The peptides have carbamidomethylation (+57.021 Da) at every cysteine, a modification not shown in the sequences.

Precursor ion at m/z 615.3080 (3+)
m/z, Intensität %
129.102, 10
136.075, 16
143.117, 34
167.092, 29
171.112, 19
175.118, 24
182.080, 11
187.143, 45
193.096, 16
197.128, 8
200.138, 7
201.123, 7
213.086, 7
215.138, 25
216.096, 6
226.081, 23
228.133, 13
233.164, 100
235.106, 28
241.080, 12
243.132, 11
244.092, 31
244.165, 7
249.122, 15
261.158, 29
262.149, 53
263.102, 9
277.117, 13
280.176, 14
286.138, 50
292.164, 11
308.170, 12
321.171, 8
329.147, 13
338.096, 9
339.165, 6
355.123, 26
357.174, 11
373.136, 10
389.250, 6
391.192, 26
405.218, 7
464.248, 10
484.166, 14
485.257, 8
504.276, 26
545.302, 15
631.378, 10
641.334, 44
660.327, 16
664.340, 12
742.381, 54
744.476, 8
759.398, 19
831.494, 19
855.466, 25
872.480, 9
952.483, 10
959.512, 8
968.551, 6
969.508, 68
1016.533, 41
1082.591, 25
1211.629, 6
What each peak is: 233.164 a2; 969.508 y8; 742.381 y6; 262.149 y2; 641.334 y5; 261.158 b2; 355.123 int(EEN-18); 504.276 y4; 391.192 y3; 855.466 y7; 1082.591 y9; 175.118 y1; 357.174 int(NEI); 373.136 int(EEN); 952.483 y8-17; 321.171 y5(2+); 485.257 y8(2+); 339.165 int(NEI-18); 1211.629 y10
Interpretation: LFEENEINLTHIESR, 0.90
PTMs: none; Chemical formula: C80H126N22O28; Calculated mass: 1842.9112 Da; Precursor error: -4.9 ppm; Backbone bonds with an ion: 11 of 14; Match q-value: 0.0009; Precursor neutral mass: 1842.902 Da

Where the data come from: Conditions of this sample: genotype: wild type. Protease used: trypsin. Fragmentation | HCD.